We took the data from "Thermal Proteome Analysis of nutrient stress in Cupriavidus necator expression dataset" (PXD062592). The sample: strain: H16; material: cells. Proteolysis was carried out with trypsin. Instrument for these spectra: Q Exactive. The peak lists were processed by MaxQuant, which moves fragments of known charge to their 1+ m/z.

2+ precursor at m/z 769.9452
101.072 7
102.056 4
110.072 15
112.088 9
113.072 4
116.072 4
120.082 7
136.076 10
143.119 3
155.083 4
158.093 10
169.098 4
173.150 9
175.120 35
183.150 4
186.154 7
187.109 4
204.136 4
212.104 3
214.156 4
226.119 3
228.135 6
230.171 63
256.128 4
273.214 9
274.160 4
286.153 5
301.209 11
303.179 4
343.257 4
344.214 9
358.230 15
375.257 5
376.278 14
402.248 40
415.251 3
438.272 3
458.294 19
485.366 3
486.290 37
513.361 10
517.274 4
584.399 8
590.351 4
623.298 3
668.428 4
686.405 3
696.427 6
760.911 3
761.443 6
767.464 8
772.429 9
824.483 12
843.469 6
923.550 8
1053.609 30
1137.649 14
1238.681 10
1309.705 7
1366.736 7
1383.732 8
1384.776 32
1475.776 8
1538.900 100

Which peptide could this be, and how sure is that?
(tmt)-AGQPIAGVVDVQR
Assignment confidence: confident

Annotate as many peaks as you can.
101.072 is Q immonium, 112.088 is R-NH3 immonium, 158.093 is y1-NH3, 175.120 is y1, 226.119 is internal QP, 228.135 is internal VQ, 230.171 is tag ion, 273.214 is a1, 286.153 is y2-NH3, 301.209 is b1, 303.179 is y2, 358.230 is b2, 402.248 is y3, 438.272 is internal PIAGV, 458.294 is a3, 486.290 is b3, 517.274 is y4, 668.428 is a5, 696.427 is b5, 761.443 is precursor-NH3++, 767.464 is b6, 772.429 is y7, 824.483 is b7, 843.469 is y8, 923.550 is b8, 1053.609 is y10, 1137.649 is b10, 1238.681 is y12, 1538.900 is precursor

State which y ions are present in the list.
y1, y2, y3, y4, y7, y8, y10 and y12.

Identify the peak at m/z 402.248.
For m/z 402.248, the assignment is y3: the last 3 residues (VQR), charge 1+.

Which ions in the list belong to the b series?
b1, b2, b3, b5, b6, b7, b8 and b10.